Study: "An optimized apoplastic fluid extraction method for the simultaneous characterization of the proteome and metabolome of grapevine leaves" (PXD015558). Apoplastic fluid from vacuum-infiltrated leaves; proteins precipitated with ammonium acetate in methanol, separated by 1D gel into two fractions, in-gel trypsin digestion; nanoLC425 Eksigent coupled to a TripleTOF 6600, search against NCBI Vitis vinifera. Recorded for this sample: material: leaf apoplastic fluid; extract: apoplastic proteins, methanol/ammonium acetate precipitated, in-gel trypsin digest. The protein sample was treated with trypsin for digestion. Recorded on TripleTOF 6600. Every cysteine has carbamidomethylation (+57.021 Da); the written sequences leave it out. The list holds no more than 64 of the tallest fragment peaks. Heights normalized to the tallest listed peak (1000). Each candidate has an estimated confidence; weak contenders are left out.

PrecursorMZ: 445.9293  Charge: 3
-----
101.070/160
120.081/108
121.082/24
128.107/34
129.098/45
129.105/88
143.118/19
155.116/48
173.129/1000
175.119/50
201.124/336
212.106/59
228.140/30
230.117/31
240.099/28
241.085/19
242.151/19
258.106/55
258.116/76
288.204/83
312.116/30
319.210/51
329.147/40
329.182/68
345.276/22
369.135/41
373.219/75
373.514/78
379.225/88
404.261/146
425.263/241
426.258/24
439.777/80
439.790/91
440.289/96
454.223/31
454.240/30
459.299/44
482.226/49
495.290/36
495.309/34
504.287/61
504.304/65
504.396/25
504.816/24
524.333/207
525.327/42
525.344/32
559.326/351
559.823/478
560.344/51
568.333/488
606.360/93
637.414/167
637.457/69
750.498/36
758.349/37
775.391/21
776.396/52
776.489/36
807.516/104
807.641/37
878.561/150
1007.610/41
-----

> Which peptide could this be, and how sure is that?
  TVQEAGLLVHLR (0.99)

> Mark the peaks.
101.070 = Imm-Q | 173.129 = a2 | 175.119 = y1 | 201.124 = b2 | 230.117 = internal QE-CO | 240.099 = internal QE-H2O | 242.151 = internal AGL | 258.106 = internal QE | 288.204 = y2 | 319.210 = y5++ | 329.147 = internal QEA | 329.182 = b3 | 379.225 = y10+++ | 404.261 = y7++ | 425.263 = y3 | 426.258 = y3 isotope | 439.777 = y8++ | 495.290 = y9-H2O++ | 504.304 = y9++ | 524.333 = y4 | 525.344 = y4 isotope | 559.326 = y10-H2O++ | 559.823 = y10-NH3++ | 568.333 = y10++ | 637.414 = y5 | 750.498 = y6 | 807.516 = y7 | 878.561 = y8 | 1007.610 = y9